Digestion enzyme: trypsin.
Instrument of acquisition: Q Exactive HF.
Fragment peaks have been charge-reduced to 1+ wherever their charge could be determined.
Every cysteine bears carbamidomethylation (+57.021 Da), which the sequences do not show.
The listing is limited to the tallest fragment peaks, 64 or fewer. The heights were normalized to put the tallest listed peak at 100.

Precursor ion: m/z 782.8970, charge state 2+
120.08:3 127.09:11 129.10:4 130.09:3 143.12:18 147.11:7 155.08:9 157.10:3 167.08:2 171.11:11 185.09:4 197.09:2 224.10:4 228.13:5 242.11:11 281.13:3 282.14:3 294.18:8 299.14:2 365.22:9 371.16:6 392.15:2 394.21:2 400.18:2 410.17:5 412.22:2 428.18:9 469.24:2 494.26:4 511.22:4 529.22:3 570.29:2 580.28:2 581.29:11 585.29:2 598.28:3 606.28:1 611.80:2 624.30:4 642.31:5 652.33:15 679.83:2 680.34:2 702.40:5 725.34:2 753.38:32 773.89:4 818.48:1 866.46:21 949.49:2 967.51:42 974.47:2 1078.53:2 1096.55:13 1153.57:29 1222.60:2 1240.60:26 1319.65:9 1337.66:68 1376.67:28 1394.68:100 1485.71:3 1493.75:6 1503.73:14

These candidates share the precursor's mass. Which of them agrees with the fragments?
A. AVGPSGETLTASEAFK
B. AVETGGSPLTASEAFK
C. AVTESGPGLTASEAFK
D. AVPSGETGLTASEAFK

A, i.e. AVGPSGETLTASEAFK. Matched ions (b and y): 20 for A, 11 for B, 12 for C and 14 for D.

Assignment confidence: confident
Fragment matches: y1 = 147.11, y2 = 294.18, y3 = 365.22, y4 = 494.26, y5 = 581.29, y6 = 652.33, y7 = 753.38, y8 = 866.46, y9 = 967.51, y10 = 1096.55, y11 = 1153.57, y12 = 1240.60, y13 = 1337.66, y14 = 1394.68, y15 = 1493.75, b2 = 171.11, b3 = 228.13, b5 = 412.22, b6 = 469.24, b7 = 598.28, y1-18 = 129.10, y1-17 = 130.09, y9-18 = 949.49, y12-18 = 1222.60, y12-18(2+) = 611.80, y13-18 = 1319.65, y14-18 = 1376.67, b5-18 = 394.21, b7-18 = 580.28, a2 = 143.12, a7 = 570.29, prec-18(2+) = 773.89, internal GP-28 = 127.09, internal GP = 155.08, internal VG = 157.10, internal PS-18 = 167.08, internal PS = 185.09, internal GPS-18 = 224.10, internal GPS = 242.11, internal GPSG = 299.14, internal PSGE = 371.16, internal PSGETL = 585.29, imm(F) = 120.08